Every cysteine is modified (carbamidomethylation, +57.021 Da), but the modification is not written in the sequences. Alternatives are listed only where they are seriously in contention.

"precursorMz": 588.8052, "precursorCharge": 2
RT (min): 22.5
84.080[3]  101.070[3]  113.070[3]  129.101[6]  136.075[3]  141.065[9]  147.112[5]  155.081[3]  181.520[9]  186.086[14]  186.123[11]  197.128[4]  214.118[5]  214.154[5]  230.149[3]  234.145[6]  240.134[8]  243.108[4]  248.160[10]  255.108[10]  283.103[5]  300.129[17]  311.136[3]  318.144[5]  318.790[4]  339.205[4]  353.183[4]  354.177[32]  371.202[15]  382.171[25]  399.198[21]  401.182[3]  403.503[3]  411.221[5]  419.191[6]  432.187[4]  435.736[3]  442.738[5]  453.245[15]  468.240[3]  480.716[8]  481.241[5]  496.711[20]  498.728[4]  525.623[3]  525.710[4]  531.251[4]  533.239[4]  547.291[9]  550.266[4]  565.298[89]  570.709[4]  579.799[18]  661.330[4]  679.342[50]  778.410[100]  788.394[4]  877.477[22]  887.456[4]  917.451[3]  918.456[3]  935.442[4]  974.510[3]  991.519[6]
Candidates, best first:
  GGANVVNPGYTK, 0.99
PTMs: none; Mass error: +2.0 ppm; Intensity explained: 69%; Protein: Aquaporin PIP1-2 (KIW84_025339, A0A9D4YHZ1); Residues: 164-175; Taxon: Pisum sativum; Observed mass: 1175.596 Da
Fragment matches: [(147.112, "y1"), (248.160, "y2"), (411.221, "y3"), (468.240, "y4"), (565.298, "y5"), (679.342, "y6"), (778.410, "y7"), (877.477, "y8"), (991.519, "y9"), (186.086, "b3"), (300.129, "b4"), (399.198, "b5"), (129.101, "y1-H2O"), (230.149, "y2-H2O"), (547.291, "y5-H2O"), (661.330, "y6-H2O"), (283.103, "b4-NH3"), (382.171, "b5-NH3"), (481.241, "b6-NH3"), (371.202, "a5"), (579.799, "prec-H2O++"), (155.081, "PG internal"), (186.123, "NV-CO internal"), (214.118, "NV internal"), (243.108, "GAN internal"), (318.144, "PGY internal"), (419.191, "PGYT internal"), (432.187, "NPGY internal"), (84.080, "imm. K-NH3"), (136.075, "imm. Y")]

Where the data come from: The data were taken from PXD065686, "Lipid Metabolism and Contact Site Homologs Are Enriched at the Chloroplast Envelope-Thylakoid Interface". The biological source of the sample is Lathyrus oleraceus. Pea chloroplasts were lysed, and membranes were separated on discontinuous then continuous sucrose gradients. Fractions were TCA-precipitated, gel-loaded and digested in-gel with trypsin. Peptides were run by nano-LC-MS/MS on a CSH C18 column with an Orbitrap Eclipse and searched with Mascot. Sample details: material: chloroplast membrane fraction; extract: sucrose gradient membrane fraction, in-gel tryptic digest. The proteins had been digested by trypsin. The instrument used was Orbitrap Eclipse.